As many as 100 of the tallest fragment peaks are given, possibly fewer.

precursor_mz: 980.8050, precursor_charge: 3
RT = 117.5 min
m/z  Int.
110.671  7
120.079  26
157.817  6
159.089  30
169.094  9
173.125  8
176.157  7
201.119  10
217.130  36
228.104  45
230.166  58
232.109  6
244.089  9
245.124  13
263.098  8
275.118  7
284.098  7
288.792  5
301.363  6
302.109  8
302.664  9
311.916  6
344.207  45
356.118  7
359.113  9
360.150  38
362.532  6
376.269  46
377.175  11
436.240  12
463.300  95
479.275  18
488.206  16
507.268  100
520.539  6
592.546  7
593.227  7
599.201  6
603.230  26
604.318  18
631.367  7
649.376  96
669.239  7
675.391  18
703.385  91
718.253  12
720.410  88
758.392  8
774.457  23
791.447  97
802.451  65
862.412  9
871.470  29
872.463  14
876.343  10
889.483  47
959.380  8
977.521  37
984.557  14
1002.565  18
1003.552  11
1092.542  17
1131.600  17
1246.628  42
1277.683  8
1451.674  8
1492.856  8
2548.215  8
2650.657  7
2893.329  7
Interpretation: [+229.1629]-NYPVVSIEDPFDQDDWAAWSK[+229.1629]
Match confidence: almost certain, 99%
PTMs: a TMT 6/10/11-plex tag on the N-terminus and a TMT 6/10/11-plex tag on K21
Chemical formula: C130[13C]8H196N28[15N]2O41
Calculated mass: 2939.4383 Da
Matched intensity: 83%
Backbone bonds with an ion: 16 of 20
Organism: Mus musculus
Measured neutral mass: 2939.393 Da
Fragment ions:
m/z 120.079: immonium F
m/z 159.089: immonium W
m/z 173.125: SI-CO internal
m/z 201.119: SI internal
m/z 217.130: PF-CO internal
m/z 230.166: whole tag
m/z 244.089: DQ internal
m/z 245.124: PF internal
m/z 263.098: FD internal
m/z 302.109: DW internal
m/z 344.207: b_1
m/z 359.113: DQD internal
m/z 360.150: DPF internal
m/z 376.269: y_1
m/z 463.300: y_2
m/z 479.275: a_2
m/z 488.206: PFDQ internal
m/z 507.268: b_2
m/z 603.230: PFDQD internal
m/z 604.318: b_3
m/z 631.367: y_3-H2O
m/z 649.376: y_3
m/z 675.391: a_4
m/z 703.385: b_4
m/z 718.253: PFDQDD internal
m/z 720.410: y_4
m/z 774.457: a_5
m/z 791.447: y_5
m/z 802.451: b_5
m/z 871.470: b_6-H2O
m/z 872.463: b_6-NH3
m/z 889.483: b_6
m/z 977.521: y_6
m/z 984.557: b_7-H2O
m/z 1002.565: b_7
m/z 1092.542: y_7
m/z 1131.600: b_8
m/z 1246.628: b_9

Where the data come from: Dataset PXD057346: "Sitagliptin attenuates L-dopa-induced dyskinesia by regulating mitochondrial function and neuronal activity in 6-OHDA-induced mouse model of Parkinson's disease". The sample was obtained from Mus musculus. Conditions of this sample: run type: fraction series; material: striatum; mixed conditions: vehicle + L-dopa and sitagliptin + L-dopa; fraction: fraction 03. Protease for the digest: trypsin. Spectra were acquired by HCD fragmentation; the instrument was Orbitrap Exploris 240.